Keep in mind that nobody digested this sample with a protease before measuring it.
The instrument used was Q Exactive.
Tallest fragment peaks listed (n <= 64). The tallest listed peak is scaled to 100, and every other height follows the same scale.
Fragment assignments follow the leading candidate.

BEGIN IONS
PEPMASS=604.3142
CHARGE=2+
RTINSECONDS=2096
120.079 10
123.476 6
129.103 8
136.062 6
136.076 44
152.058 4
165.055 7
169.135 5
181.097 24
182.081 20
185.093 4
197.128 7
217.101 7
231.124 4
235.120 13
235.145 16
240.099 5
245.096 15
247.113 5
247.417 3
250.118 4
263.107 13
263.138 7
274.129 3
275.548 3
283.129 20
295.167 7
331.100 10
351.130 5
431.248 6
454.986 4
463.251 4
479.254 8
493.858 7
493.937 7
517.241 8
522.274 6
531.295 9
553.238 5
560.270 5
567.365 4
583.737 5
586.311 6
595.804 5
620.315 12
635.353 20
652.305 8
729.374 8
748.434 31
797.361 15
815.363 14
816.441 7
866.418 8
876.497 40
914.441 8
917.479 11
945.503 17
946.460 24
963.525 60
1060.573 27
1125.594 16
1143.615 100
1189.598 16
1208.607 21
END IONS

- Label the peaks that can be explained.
  136.08 (Imm-Y); 181.10 (b(2)-CH4SO); 182.08 (y(1)); 217.10 (a(2)); 245.10 (b(2)); 283.13 (y(2)); 463.25 (b(8)++); 479.25 (y(4)); 522.27 (y(9)-NH3++); 595.80 (parent-NH3++); 635.35 (y(5)); 729.37 (b(6)); 748.43 (y(6)); 876.50 (y(7)); 945.50 (y(8)-H2O); 963.53 (y(8)); 1060.57 (y(9))

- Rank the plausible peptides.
  M[+15.9949]PSQLRPVTY (confidence 99%)

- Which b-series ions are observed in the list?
  b2, b6 and b8.